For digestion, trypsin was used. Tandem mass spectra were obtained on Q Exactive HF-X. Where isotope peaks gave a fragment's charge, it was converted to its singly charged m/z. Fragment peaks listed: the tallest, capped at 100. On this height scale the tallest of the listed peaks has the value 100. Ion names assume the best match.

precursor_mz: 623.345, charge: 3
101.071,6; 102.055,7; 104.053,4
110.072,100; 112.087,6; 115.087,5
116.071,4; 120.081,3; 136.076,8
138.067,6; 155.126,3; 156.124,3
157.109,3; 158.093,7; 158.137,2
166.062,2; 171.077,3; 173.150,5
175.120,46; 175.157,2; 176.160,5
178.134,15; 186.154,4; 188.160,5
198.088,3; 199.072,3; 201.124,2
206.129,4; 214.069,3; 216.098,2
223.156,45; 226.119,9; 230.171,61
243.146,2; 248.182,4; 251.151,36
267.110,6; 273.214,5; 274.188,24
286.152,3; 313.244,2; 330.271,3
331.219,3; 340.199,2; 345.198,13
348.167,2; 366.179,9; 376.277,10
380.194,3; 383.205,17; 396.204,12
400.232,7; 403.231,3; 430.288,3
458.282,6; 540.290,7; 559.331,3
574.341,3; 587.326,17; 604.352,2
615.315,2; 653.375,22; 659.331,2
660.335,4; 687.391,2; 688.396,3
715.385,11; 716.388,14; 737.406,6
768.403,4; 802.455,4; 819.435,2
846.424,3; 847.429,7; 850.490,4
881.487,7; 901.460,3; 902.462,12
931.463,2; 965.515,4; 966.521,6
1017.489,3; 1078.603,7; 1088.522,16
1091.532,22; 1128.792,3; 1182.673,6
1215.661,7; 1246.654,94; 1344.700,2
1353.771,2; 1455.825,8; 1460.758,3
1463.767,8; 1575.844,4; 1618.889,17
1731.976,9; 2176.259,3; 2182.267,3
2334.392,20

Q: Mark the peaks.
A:
y1 +R 175.120
y2 +V 274.188
y3 +E 403.231
y4 +H 540.290
y5 +I 653.375
y6 +D 768.403
y7 +I 881.487
y9 +K[+229.1629]D 1353.771
b2 +HL 251.151
b8 1215.661
y1-18 157.109
y1-17 158.093
b3-18 396.204
a2 223.156
int DIH 366.179
int IHE 380.194
int TK[+229.1629]D 574.341
int YTK[+229.1629]D 737.406
imm(E) 102.055
imm(H) 110.072
imm(R-17) 112.087
imm(Y) 136.076
intact tag 230.171

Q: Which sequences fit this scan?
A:
#1 HLYTK[+229.1629]DIDIHEVR (0.99)

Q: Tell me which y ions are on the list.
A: y1, y2, y3, y4, y5, y6, y7 and y9.

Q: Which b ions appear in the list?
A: b2 and b8.